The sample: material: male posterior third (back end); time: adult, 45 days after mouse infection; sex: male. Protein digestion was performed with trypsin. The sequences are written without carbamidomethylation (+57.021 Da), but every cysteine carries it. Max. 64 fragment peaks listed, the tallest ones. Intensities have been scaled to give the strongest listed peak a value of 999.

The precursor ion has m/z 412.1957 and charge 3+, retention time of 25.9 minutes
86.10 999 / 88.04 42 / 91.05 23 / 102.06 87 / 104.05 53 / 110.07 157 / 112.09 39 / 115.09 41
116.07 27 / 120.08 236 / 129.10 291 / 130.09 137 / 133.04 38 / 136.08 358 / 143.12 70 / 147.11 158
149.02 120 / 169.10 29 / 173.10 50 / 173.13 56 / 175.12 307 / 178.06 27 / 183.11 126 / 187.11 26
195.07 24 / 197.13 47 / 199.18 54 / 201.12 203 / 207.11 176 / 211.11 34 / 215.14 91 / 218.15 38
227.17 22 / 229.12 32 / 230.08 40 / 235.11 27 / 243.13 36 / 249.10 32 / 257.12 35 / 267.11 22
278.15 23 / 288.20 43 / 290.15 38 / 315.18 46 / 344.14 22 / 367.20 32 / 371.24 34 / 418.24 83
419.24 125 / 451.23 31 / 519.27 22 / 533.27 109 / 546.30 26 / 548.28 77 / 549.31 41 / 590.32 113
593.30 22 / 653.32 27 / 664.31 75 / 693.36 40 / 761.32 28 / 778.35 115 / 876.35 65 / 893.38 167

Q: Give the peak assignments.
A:
- y1, 175.12
- y2, 290.15
- y3, 418.24
- y4, 533.27
- y5, 664.31
- y6, 778.35
- y7, 893.38
- b2, 243.13
- y6-NH3, 761.32
- y7-NH3, 876.35
- a2, 215.14
- internal EVD, 344.14
- imm. L/I, 86.10
- imm. D, 88.04
- imm. E, 102.06
- imm. M, 104.05
- imm. R-NH3, 112.09

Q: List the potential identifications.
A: IEVDNMDKDR (confident, 99%)